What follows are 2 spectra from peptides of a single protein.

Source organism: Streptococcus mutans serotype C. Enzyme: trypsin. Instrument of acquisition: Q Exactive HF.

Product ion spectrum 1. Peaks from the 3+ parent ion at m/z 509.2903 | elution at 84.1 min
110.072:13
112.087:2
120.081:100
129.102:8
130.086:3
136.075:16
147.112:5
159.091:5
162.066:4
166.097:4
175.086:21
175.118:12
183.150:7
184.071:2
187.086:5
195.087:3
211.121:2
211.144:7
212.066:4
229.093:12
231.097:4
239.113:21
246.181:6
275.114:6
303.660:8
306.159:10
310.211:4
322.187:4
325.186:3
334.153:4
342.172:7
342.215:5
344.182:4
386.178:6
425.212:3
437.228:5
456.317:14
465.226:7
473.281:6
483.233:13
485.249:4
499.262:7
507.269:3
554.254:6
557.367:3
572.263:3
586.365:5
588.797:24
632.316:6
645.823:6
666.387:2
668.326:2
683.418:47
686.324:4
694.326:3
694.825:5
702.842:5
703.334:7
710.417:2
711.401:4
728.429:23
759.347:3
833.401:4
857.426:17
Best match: NNITELIGNTPIVK (99%)
Matched peaks: 147.112 (y1+) | 246.181 (y2+) | 456.317 (y4+) | 557.367 (y5+) | 728.429 (y7+) | 229.093 (b2+) | 572.263 (b5+) | 129.102 (y1-H2O+) | 130.086 (y1-NH3+) | 710.417 (y7-H2O+) | 711.401 (y7-NH3+) | 212.066 (b2-NH3+) | 425.212 (b4-H2O+) | 554.254 (b5-H2O+) | 668.326 (b6-NH3+)

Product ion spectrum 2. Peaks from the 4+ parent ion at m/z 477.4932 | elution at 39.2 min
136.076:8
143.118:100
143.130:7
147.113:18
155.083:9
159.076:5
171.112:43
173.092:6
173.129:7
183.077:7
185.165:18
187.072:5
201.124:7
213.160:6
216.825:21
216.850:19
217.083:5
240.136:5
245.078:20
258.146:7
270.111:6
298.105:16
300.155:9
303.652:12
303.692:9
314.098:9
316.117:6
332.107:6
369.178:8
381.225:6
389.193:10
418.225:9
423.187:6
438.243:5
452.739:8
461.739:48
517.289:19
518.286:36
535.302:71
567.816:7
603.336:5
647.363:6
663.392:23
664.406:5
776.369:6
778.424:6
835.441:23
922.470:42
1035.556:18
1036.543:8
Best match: GLEADESAVLSGDKPGPHK (99%)
Matched peaks: 147.113 (y1+) | 381.225 (y3+) | 438.243 (y4+) | 535.302 (y5+) | 663.392 (y6+) | 778.424 (y7+) | 835.441 (y8+) | 418.225 (y8++) | 922.470 (y9+) | 461.739 (y9++) | 1035.556 (y10+) | 518.286 (y10++) | 567.816 (y11++) | 603.336 (y12++) | 171.112 (b2+) | 300.155 (b3+) | 452.739 (y9-H2O++) | 143.118 (a2+) | 155.083 (internal-PG) | 159.076 (internal-SA) | 173.129 (internal-LS-CO) | 185.165 (internal-VL-CO) | 187.072 (internal-AD) | 201.124 (internal-LS) | 213.160 (internal-VL) | 217.083 (internal-ES) | 240.136 (internal-SAV-H2O) | 245.078 (internal-DE) | 258.146 (internal-SAV) | 314.098 (internal-DES-H2O) | 332.107 (internal-DES) | 389.193 (internal-PGPH)

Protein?
Cysteine synthase (cysK, A0AAX1JZP6).

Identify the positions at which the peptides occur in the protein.
NNITELIGNTPIVK (6-19), GLEADESAVLSGDKPGPHK (202-220).

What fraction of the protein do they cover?
33 of 308 residues, which is 11%.